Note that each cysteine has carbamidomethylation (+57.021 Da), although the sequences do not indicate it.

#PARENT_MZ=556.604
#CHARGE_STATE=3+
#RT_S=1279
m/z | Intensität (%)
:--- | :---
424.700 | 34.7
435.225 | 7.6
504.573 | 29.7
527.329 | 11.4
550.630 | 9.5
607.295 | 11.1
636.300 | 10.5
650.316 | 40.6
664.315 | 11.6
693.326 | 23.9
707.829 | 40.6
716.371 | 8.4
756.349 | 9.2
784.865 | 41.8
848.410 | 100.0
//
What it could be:
- VGPDSVGAHPGPVCYR: 90%
Mods: only the fixed ones; Theoretical neutral mass: 1666.7886 Da; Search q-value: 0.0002; Stretches of unproven order: S5-H9, P10-R16
Explained peaks: 848.410 is y7; 424.700 is y7++; 650.316 is y12++; 707.829 is y13++; 756.349 is y14++; 504.573 is y14+++; 784.865 is y15++

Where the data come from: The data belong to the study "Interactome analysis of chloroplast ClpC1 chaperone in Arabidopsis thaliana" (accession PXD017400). Taxon: Arabidopsis thaliana. The sample: material: rosette leaf, StrepTactin affinity eluate. Proteolysis: trypsin. Recorded on Q Exactive.